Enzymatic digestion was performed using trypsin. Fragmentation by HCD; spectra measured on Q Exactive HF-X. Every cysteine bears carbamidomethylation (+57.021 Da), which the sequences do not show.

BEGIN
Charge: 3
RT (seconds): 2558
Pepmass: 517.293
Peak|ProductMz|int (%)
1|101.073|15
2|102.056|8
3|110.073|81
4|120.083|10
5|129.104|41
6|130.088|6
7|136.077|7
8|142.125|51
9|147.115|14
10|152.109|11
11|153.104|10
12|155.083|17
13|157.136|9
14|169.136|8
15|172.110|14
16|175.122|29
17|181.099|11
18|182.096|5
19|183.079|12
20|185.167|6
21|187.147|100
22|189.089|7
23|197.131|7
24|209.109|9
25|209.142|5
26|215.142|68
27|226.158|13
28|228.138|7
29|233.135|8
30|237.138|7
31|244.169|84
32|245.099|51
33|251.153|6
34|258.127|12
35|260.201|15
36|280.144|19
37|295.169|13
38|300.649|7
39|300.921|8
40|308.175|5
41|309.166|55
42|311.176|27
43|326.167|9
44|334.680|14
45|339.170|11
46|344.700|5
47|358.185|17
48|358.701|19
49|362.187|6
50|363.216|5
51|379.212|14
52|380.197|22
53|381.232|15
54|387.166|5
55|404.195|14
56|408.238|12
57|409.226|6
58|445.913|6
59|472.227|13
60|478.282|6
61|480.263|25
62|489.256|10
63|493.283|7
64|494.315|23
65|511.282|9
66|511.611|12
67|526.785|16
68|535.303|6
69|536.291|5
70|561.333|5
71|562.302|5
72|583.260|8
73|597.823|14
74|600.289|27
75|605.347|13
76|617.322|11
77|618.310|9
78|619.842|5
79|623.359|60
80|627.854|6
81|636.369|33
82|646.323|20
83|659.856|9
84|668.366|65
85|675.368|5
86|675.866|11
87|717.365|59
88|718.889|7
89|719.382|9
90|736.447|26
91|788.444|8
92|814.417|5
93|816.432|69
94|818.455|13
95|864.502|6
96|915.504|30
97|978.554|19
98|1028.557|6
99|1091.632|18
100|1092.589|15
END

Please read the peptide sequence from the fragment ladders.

From precursor m/z 517.293 and charge 3+, the neutral mass comes to 1548.857 Da.

Reading from the C-terminal end, the y series starts at water plus a proton (19.018):
y1 147.115: +128.097 = K
y2 244.169: +97.054 = P
y3 381.232: +137.063 = H
y4 494.315: +113.083 = L/I
y5 623.359: +129.044 = E
y6 736.447: +113.088 = L/I
y7 864.502: +128.055 = Q
y8 978.554: +114.052 = N
y9 1091.632: +113.078 = L/I
From the last y ion to the intact peptide (MH+): 458.23 = a gap, not read here

b series, read from the N-terminus, starting from a proton (1.007):
b2 215.142: +214.135 = a gap that could be L/I + T
b? 814.417: +599.275 = a gap, not read here

b 215.142 plus y 1091.632 differs from the neutral mass plus two protons by 244.10 = a gap that could be M(+15.99) + P

Result: <gap 214.135><gap 244.10>LNQLELHPK, incomplete where a mass is shown. I and L are not distinguished.

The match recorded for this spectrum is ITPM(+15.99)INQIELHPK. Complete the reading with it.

214.135 = IT (calculated 214.132)
244.10 = PM(+15.99) (calculated 244.088)
The whole peptide comes to 1548.833 Da, against 1548.857 measured.

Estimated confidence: 0.99
Fragment assignments:
a2 187.147
y2 244.169
immonium H 110.073
b2 215.142
y11^2+ 668.366
y5 623.359
y1-18 129.104
y11-64^2+ 636.369
internal-PM(+15.99)INQ 600.289
y6 736.447
y4 494.315
internal-ELH 380.197
y8 978.554
y9 1091.632
internal-PM(+15.99)I 358.185
y3 381.232
immonium Q 101.073
y1 147.115
internal-PM(+15.99)IN 472.227
y2-18 226.158
y5-18 605.347
p-17^3+ 511.611
y11-17^2+ 659.856
p-18^3+ 511.282
immonium E 102.056
internal-IELH 493.283
y12^2+ 718.889
b2-18 197.131
y1-17 130.088
y7 864.502
y11^3+ 445.913
internal-ELH-18 362.187
y10^2+ 619.842
y3-18 363.216
b7 814.417